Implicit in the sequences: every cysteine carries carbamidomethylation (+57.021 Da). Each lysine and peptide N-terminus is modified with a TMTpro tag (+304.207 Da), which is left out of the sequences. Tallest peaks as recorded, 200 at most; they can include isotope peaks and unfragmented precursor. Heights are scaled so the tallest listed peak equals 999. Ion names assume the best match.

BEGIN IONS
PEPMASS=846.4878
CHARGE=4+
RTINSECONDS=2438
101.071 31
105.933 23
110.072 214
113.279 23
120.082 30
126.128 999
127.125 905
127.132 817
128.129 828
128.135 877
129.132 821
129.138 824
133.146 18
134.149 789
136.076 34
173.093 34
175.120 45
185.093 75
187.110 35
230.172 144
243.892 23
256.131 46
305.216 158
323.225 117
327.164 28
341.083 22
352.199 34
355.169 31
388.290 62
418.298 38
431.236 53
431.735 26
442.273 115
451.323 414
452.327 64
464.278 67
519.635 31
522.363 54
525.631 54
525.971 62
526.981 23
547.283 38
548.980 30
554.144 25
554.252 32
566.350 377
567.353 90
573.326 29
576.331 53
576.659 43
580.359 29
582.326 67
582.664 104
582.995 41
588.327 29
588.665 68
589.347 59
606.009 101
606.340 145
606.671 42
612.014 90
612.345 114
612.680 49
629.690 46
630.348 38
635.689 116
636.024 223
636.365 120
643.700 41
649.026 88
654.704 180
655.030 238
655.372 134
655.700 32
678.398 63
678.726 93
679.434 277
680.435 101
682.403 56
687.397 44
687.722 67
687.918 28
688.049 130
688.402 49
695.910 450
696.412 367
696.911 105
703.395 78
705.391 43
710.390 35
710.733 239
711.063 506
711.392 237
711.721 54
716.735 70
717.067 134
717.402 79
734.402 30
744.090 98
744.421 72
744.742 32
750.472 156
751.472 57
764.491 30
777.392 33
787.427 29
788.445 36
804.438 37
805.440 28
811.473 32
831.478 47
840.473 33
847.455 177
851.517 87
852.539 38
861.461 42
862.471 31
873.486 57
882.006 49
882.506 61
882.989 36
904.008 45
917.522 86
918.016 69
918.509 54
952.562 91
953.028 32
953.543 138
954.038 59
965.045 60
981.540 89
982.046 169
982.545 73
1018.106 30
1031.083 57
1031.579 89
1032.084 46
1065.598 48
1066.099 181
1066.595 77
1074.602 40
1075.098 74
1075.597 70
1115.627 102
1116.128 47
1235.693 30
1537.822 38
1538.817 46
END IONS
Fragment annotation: 451.323 is y(1), 566.350 is y(2), 679.434 is y(3), 750.472 is y(4), 851.517 is y(5), 952.562 is y(6), 442.273 is b(1), 589.347 is b(2), 703.395 is b(3), 352.199 is b(3)^2+, 804.438 is b(4), 861.461 is b(5), 431.236 is b(5)^2+, 695.910 is b(7)^2+, 464.278 is b(7)^3+, 525.631 is b(9)^3+, 831.478 is b(10)^2+, 882.006 is b(11)^2+, 588.327 is b(11)^3+, 917.522 is b(12)^2+, 612.014 is b(12)^3+, 953.028 is b(13)^2+, 635.689 is b(13)^3+, 981.540 is b(14)^2+, 654.704 is b(14)^3+, 1031.083 is b(15)^2+, 687.722 is b(15)^3+, 1074.602 is b(16)^2+, 716.735 is b(16)^3+, 787.427 is b(4)-NH3, 687.397 is b(7)-NH3^2+, 873.486 is b(11)-NH3^2+, 1065.598 is b(16)-H2O^2+, 1066.099 is b(16)-NH3^2+, 1115.627 is b(17)-NH3^2+, 173.093 is internal TA, 185.093 is internal PS, 187.110 is internal VS, 256.131 is internal TGP, 110.072 is H immonium, 120.082 is F immonium, 305.216 is whole tag, 126.128 is reporter ion, 127.125 is reporter ion, 127.132 is reporter ion, 128.129 is reporter ion, 128.135 is reporter ion, 129.132 is reporter ion, 129.138 is reporter ion, 133.146 is reporter ion, 134.149 is reporter ion, 431.735 is b(5)^2+ iso1, 452.327 is y(1) iso1, 567.353 is y(2) iso1, 612.345 is b(12)^3+ iso1, 612.680 is b(12)^3+ iso2, 636.024 is b(13)^3+ iso1, 680.435 is y(3) iso1, 696.412 is b(7)^2+ iso1, 696.911 is b(7)^2+ iso2, 717.067 is b(16)^3+ iso1, 717.402 is b(16)^3+ iso2, 751.472 is y(4) iso1, 805.440 is b(4) iso1, 862.471 is b(5) iso1, 882.506 is b(11)^2+ iso1, 918.016 is b(12)^2+ iso1, 982.046 is b(14)^2+ iso1, 982.545 is b(14)^2+ iso2, 1031.579 is b(15)^2+ iso1, 1032.084 is b(15)^2+ iso2, 1066.595 is b(16)-NH3^2+ iso1, 1075.098 is b(16)^2+ iso1, 1075.597 is b(16)^2+ iso2, 1116.128 is b(17)-NH3^2+ iso1
Peptide call: HFNTGPKPSSTAAGVSVIATTALDK, near certain, 99%
Modified residues: only the fixed ones
Calculated monoisotopic mass: 3381.9078 Da
Mass error: +4.2 ppm
Bond coverage: 20 of 24
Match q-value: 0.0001
Neutral mass: 3381.922 Da

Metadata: The material is from Mus musculus. Conditions of this sample: material: medial prefrontal cortex. The digesting enzyme was trypsin. The experiment used Orbitrap Fusion Lumos as its mass spectrometer.